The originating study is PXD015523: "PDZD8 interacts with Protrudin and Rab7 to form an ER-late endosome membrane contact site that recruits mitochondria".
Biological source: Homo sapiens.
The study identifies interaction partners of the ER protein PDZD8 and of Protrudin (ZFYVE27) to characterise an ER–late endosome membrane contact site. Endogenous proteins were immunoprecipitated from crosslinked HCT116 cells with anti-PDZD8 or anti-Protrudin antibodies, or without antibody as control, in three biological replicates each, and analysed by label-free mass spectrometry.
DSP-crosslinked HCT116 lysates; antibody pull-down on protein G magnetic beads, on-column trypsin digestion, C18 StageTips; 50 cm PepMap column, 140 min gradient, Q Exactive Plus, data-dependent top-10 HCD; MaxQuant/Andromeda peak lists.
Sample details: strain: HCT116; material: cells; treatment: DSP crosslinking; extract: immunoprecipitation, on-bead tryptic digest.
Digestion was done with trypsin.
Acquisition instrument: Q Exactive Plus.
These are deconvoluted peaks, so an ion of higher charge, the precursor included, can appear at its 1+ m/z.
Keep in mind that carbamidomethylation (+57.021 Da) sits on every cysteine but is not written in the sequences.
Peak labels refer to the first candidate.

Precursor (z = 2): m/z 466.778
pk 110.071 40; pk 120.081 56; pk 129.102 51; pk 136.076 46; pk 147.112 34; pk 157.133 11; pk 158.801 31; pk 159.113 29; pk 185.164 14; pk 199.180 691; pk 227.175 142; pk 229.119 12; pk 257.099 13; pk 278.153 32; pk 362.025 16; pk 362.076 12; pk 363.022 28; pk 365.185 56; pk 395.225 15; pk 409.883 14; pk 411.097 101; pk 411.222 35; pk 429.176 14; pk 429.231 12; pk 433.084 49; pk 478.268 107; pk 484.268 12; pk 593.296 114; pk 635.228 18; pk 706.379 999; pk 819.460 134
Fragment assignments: 147.112 [y1 +K], 278.153 [y2 +M], 365.185 [y3 +S], 478.268 [y4 +L], 593.296 [y5 +D], 706.379 [y6 +L], 819.460 [y7 +I], 227.175 [b2 +LI], 129.102 [y1-18], 199.180 [a2], 229.119 [internal LD], 429.231 [internal LDLS]
Proposed peptide: LILDLSMK
How sure: 99%
Monoisotopic mass: 931.5412 Da
Share of listed intensity explained: 81%
Bond coverage: 7 of 7
From protein: Spermine synthase (SMS, P52788)